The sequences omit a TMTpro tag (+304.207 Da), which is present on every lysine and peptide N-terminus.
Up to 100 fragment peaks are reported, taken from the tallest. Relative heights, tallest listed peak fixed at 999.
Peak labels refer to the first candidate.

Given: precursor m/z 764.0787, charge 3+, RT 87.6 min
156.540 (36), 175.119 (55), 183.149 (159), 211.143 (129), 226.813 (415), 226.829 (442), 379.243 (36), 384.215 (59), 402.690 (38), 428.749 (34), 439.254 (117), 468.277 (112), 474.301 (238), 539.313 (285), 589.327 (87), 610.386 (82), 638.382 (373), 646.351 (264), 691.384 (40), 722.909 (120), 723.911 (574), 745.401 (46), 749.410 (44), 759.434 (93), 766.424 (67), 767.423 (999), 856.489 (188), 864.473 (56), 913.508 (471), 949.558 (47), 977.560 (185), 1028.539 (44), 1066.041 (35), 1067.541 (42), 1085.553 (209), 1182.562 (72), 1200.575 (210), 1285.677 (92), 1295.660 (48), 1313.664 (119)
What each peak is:
767.423 b4
913.508 y9
638.382 b3
539.313 b2
646.351 y6
474.301 y4
1200.575 y12
1085.553 y11
856.489 y8
977.560 b6
183.149 int. PL-CO
211.143 int. PL
1313.664 y13
439.254 int. VEPL
468.277 b1
759.434 y7
589.327 y5
610.386 a3
1182.562 y12-H2O
864.473 b5
175.119 y1
1295.660 y13-H2O
949.558 a6
749.410 b4-H2O
1028.539 y10
1067.541 y11-H2O
428.749 y8^2
Likeliest peptide: YAVEPLLDGDGPLGDLSVR
How sure: 99%
Modified residues: only the fixed ones | Calculated monoisotopic mass: 2289.2177 Da | Mass error: -1.5 ppm | Intensity explained: 70% | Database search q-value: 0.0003 | Precursor neutral mass: 2289.214 Da | Order not shown by the fragments: L16-V18

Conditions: Digestion: trypsin. What were the spectra measured on? Orbitrap Fusion Lumos.